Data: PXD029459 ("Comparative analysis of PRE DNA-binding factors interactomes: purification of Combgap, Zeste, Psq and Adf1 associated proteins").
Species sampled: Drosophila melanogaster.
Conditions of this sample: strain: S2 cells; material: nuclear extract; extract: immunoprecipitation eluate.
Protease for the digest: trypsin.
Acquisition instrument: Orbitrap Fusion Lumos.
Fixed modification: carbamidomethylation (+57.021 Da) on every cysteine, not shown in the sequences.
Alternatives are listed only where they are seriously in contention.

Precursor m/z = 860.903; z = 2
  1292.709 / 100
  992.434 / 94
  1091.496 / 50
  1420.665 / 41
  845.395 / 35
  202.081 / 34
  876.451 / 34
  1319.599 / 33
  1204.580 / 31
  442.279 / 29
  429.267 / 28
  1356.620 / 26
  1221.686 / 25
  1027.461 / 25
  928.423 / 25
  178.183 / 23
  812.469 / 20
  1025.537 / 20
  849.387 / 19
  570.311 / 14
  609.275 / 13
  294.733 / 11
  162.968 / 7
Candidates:
1) SNVTDLVM[Oxidation]QCDPLGR, probability 0.99
Molecular formula: C69H117N21O26S2; Cleavages seen: 8 of 14; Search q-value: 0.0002; Measured neutral mass: 1719.791 Da; Residues the ladder does not order: S1-N2, Q9-D11, P12-R15
Ions assigned: {"202.081": "b2", "442.279": "y4", "845.395": "y7", "992.434": "y8", "1091.496": "y9", "1204.580": "y10", "1319.599": "y11", "1420.665": "y12"}